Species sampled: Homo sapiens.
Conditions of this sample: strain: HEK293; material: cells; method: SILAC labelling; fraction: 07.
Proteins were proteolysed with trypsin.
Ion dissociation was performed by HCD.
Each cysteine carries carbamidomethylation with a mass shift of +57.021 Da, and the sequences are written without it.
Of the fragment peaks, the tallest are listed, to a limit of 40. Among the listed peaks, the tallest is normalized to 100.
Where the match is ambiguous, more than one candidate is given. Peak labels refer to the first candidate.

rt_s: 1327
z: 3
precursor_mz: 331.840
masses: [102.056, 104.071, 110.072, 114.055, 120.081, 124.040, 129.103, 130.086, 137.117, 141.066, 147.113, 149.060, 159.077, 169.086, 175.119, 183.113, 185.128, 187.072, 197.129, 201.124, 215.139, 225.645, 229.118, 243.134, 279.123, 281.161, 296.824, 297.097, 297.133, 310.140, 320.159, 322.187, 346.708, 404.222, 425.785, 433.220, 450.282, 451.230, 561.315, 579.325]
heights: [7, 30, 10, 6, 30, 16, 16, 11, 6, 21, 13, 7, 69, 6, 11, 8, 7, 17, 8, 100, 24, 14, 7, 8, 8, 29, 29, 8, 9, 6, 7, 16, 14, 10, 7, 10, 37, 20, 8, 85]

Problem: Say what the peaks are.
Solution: y1 147.11, y3 450.28, y3^2+ 225.65, y4 579.33, y5^2+ 346.71, y6^2+ 404.22, b2 187.07, y1-H2O 129.10, y1-NH3 130.09, y4-H2O 561.32, y4-H2O^2+ 281.16, a2 159.08, int. DI-CO 201.12, int. IE-CO 215.14, int. DI 229.12, int. IE 243.13, int. EFR 433.22, immonium E 102.06, immonium F 120.08

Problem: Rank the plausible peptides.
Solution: {"DADIEFRK": "99%"}

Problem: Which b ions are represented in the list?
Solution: b2.

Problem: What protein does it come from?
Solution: Poly(ADP-ribose) glycohydrolase (PARG, Q86W56), residues 348 to 355.